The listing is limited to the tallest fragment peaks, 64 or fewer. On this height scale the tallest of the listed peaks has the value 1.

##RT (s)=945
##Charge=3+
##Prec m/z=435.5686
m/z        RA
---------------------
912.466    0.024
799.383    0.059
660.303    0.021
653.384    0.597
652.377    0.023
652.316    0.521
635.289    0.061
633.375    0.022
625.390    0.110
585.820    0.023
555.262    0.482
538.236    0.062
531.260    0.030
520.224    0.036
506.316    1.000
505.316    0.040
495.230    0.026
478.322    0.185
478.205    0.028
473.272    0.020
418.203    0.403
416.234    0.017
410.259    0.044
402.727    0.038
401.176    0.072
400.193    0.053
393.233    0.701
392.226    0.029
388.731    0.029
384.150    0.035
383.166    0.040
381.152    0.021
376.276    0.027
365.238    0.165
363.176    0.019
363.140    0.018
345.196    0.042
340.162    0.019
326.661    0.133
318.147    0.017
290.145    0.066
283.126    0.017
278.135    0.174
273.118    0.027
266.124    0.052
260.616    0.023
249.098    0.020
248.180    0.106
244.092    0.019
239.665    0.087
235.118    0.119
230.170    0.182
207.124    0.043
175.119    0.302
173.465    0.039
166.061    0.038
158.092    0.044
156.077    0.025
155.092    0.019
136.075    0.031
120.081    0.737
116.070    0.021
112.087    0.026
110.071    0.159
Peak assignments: 110.071 H immonium; 112.087 R-NH3 immonium; 120.081 F immonium; 136.075 Y immonium; 158.092 y1-NH3; 175.119 y1; 207.124 int PH-CO; 230.170 cleaved tag; 235.118 int PH; 244.092 int QD; 266.124 int HQ; 273.118 y2-NH3; 278.135 y4++; 290.145 y2; 318.147 y5-NH3++; 326.661 y5++; 363.176 int PHQ; 365.238 a1; 381.152 int HQD; 393.233 b1; 400.193 y6++; 401.176 y3-NH3; 418.203 y3; 478.205 int PHQD; 478.322 a2; 506.316 b2; 538.236 y4-NH3; 555.262 y4; 625.390 a3; 635.289 y5-NH3; 652.316 y5; 653.384 b3; 799.383 y6; 912.466 y7
Suggested sequence: (+229.16)-YIFPHQDR
Reliability: confident
Modified residues: a TMT 6/10/11-plex tag on the N-terminus
Elemental formula: C58[13C]4H90N15[15N]O15
Theoretical neutral mass: 1303.6876 Da
Mass error: -2.8 ppm
Intensity explained: 87%
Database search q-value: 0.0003
Protein match: Btz domain-containing protein (CTHT_0062830, G0SE83)
Position in protein: 353-360
Measured neutral mass: 1303.684 Da
Order not shown by the fragments: none

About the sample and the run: The biological material was derived from Thermochaetoides thermophila. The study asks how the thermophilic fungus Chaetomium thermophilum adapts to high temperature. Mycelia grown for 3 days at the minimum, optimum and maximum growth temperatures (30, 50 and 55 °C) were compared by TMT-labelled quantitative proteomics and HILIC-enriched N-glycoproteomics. Recorded for this sample: strain: CGMCC 3.17990; material: mycelium; medium: CCM medium; time: 3 days growth; temperature: 30, 50 and 55 °C mixed in one TMT set; fraction: 13. The digestion used trypsin. The mass spectrometer used was Q Exactive Plus, with HCD as the fragmentation method.